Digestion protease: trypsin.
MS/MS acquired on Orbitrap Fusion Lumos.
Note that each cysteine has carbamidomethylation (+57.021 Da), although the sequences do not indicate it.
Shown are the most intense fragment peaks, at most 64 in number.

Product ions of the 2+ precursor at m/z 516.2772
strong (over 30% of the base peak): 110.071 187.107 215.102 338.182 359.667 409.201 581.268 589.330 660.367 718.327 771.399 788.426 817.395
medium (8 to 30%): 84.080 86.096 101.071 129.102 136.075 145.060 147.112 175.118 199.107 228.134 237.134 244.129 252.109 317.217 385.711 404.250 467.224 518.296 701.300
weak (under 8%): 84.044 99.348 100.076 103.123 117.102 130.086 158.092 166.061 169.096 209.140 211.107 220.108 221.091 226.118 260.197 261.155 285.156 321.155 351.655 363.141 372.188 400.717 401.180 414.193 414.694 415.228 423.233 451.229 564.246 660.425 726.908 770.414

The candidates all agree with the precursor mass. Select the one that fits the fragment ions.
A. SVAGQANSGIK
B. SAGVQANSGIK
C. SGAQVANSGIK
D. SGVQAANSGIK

Answer: D
Number of matched b and y ions: 8 for A, 6 for B, 7 for C and 11 for D.

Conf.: 99%
Peak assignments: 84.044 -> imm. Q-NH3; 84.080 -> imm. K-NH3; 86.096 -> imm. L/I; 101.071 -> imm. Q; 129.102 -> y1-H2O; 130.086 -> y1-NH3; 145.060 -> b2; 147.112 -> y1; 226.118 -> b3-H2O; 244.129 -> b3; 260.197 -> y2; 285.156 -> internal GVQ; 317.217 -> y3; 372.188 -> b4; 385.711 -> y8-H2O(2+); 404.250 -> y4; 518.296 -> y5; 589.330 -> y6; 660.367 -> y7; 770.414 -> y8-H2O; 771.399 -> y8-NH3; 788.426 -> y8
Further peaks fit a co-eluting peptide: DVVHNEYR, charge 2, m/z 516.25; its peaks: 175.118 -> y1; 215.102 -> b2; 338.182 -> y2; 451.229 -> b4; 467.224 -> y3; 581.268 -> y4; 718.327 -> y5; 817.395 -> y6